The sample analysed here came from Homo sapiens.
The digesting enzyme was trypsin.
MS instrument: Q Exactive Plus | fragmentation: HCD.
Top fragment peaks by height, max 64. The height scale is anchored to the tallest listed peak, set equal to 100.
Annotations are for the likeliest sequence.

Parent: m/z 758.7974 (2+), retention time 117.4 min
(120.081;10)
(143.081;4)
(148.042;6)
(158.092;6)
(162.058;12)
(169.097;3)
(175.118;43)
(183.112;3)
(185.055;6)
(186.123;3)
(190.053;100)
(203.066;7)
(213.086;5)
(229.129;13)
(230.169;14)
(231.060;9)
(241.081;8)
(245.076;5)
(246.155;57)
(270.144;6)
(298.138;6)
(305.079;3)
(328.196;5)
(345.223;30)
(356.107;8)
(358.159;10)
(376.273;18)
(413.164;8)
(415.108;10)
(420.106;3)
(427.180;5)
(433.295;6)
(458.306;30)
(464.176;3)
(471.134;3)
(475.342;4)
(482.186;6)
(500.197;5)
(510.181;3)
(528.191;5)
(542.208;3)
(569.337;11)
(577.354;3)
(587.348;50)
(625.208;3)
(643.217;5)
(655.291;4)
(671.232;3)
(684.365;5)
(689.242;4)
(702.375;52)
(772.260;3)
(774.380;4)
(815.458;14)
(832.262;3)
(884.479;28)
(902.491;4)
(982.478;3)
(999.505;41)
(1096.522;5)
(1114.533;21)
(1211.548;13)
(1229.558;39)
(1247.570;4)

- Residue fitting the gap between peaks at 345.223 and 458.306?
  Observed 113.083, residue mass 113.084, matched to leucine or isoleucine (L/I).

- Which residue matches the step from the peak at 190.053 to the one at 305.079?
  The spacing of 115.026 matches aspartate (D), whose residue mass is 115.027.

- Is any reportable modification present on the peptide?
  Yes. Reportable: acetylation on the N-terminus, oxidation on M1 and phosphorylation on S5.

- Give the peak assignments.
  {"y(1)": 175.118, "y(2)": 246.155, "y(3)": 345.223, "y(4)": 458.306, "y(5)": 587.348, "y(6)": 702.375, "y(7)": 815.458, "b(1)": 190.053, "b(2)": 305.079, "b(3)": 420.106, "y(1)-NH3": 158.092, "y(2)-NH3": 229.129, "y(3)-NH3": 328.196, "y(5)-H2O": 569.337, "y(6)-H2O": 684.365, "y(8)-H3PO4": 884.479, "y(9)-H3PO4": 999.505, "y(10)-H3PO4": 1114.533, "y(11)-H3PO4": 1229.558, "b(2)-CH4SO": 241.081, "b(3)-CH4SO": 356.107, "b(4)-CH4SO": 471.134, "b(7)-H3PO4": 832.262, "a(1)": 162.058, "internal DD-CO": 203.066, "internal DD": 231.060, "internal DE": 245.076, "internal LDE": 358.159}

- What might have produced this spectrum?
  [Acetyl]-M[Oxidation]DDDS[Phospho]LDELVAR
How sure: almost certain
Other contenders: none close